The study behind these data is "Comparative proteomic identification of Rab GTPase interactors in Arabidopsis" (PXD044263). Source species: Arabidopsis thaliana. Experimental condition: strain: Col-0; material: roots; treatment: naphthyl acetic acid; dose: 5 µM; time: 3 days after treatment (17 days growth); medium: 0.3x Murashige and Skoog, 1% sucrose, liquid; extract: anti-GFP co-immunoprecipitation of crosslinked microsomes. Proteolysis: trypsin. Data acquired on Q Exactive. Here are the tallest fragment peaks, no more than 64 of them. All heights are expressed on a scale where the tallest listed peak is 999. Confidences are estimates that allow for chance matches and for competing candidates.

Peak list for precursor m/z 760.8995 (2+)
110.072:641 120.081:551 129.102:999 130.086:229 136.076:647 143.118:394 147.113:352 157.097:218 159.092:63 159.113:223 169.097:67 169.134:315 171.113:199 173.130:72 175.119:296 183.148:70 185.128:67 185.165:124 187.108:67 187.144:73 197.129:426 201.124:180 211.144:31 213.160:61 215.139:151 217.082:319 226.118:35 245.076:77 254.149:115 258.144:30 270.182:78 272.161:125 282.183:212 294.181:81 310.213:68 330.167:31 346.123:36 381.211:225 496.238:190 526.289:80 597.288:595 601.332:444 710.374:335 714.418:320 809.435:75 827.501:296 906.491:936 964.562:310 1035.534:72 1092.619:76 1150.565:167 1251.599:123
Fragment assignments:
ion	m/z
immonium F	120.081
a2	129.102
y1-NH3	130.086
internal GL-CO	143.118
y1	147.113
b2	157.097
internal PV-CO	169.134
internal GL	171.113
internal VI-CO	185.165
internal LT-CO	187.144
internal PV	197.129
internal VI	213.160
internal LT	215.139
internal TD	217.082
internal DE	245.076
internal GLT-H2O	254.149
b3	270.182
internal GLT	272.161
y2	294.181
internal PVI	310.213
internal LTD	330.167
internal TDE	346.123
y3	381.211
y4	496.238
internal PVITD	526.289
y5	597.288
y6	710.374
y7	809.435
y8	906.491
y9	1035.534
y10	1150.565
y11	1251.599
Proposed sequence: VGLTDEPVITDSFK
Match confidence: 99%
Chemical formula: C68H109N15O24 | Error: +4.9 ppm | Explained intensity: 65% | Precursor neutral mass: 1519.784 Da